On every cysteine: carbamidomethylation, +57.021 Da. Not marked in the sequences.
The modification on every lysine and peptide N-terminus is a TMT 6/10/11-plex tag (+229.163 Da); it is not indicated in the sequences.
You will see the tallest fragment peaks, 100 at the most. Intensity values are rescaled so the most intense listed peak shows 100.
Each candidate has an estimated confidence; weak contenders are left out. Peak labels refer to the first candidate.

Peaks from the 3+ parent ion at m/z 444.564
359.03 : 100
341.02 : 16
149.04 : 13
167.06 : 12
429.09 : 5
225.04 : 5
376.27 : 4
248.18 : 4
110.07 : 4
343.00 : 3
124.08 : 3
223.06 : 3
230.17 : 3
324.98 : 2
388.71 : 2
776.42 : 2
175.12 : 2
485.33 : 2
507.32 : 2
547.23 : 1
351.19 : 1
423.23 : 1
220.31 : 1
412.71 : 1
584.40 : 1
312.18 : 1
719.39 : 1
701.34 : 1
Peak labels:
175.12,y1 +R
485.33,b3 +LAA
584.40,b4 +V
547.23,y4-CH4SO
423.23,precursor-CH4SO+++
110.07,immonium H
230.17,cleaved tag
Leading candidate: LAAVHM[Oxidation]ECR
Probability correct: 0.90
PTMs: oxidation on M6
Chemical formula: C52[13C]4H95N16[15N]O16S2
Monoisotopic mass: 1330.6689 Da
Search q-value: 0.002
Neutral mass: 1330.670 Da

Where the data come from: The origin of the sample is Oceanidesulfovibrio marinus. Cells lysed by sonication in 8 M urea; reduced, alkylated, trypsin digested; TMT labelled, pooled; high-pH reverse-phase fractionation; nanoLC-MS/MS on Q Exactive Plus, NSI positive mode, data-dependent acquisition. Recorded for this sample: run type: fraction series; strain: CS1; material: cells. The protein sample was treated with trypsin for digestion. Spectra were recorded on Q Exactive Plus using HCD fragmentation.